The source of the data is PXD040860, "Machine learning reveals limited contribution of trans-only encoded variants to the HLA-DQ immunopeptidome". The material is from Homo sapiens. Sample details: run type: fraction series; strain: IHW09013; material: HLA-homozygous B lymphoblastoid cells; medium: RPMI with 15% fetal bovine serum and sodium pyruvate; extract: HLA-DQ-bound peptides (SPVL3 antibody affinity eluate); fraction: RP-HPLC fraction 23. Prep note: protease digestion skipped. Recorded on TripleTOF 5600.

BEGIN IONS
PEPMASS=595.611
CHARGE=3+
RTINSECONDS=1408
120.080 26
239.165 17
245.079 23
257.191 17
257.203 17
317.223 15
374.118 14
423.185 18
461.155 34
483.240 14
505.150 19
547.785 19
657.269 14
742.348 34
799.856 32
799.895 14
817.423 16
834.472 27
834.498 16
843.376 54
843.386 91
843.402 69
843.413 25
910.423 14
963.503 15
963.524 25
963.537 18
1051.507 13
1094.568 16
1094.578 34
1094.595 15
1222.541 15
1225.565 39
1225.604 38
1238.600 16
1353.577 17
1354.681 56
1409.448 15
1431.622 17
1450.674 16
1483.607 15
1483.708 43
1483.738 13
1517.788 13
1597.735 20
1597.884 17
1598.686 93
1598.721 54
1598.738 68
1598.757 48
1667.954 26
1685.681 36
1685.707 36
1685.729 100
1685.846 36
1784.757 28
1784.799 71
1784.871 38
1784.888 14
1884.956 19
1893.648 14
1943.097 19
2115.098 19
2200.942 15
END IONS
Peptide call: VSDEEMMELREAFAK
Conf.: 0.99
Alternative assignments: none in contention
Chemical formula: C75H121N19O27S2
Calculated mass: 1783.8121 Da
Bond coverage: 7 of 14
Protein: Plastin-2 (LCP1, P13796)
Position in protein: 6-20
Organism: Homo sapiens
Order not shown by the fragments: L9-K15
Peak labels: 120.080: Imm-F | 374.118: internal DEE | 547.785: y9^2 | 742.348: y12^2 | 799.856: y13^2 | 834.472: y7 | 843.376: y14^2 | 963.524: y8 | 1094.568: y9 | 1225.604: y10 | 1483.708: y12 | 1598.721: y13 | 1685.729: y14